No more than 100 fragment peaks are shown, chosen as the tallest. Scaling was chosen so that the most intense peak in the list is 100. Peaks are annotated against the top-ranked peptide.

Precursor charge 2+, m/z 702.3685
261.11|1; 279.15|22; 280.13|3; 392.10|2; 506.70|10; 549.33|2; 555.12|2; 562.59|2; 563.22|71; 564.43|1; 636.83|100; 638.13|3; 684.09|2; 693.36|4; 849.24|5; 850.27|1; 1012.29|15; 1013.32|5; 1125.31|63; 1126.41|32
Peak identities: 1125.31 b7 | 1126.41 b7 iso1 | 279.15 y2 | 1012.29 b6 | 1013.32 b6 iso1 | 849.24 b5 | 693.36 p-H2O 2+ | 684.09 y5 | 555.12 y4 | 392.10 y3 | 850.27 b5 iso1
Possible identities:
1. [TMT6plex]-DFLDEYIFL [0.99]
Precursor mass error: +0.1 ppm; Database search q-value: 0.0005; Specificity: one end was not made by the enzyme; Residues whose order the peaks leave open: D1-D4, F8-L9

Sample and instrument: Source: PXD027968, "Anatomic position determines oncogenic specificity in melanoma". organism=Homo sapiens. Sample details: strain: WM3918; material: melanoma cells; genotype: CRKL overexpression; extract: anti-V5 immunoprecipitation; multiplexed groups: V5-tagged CRKL bait (6 replicates) and untagged CRKL control (5 replicates). For digestion, trypsin was used. The peptide ions were fragmented by CID; the mass spectrometer was Orbitrap Fusion Lumos. Fragment tolerance: 0.5 m/z.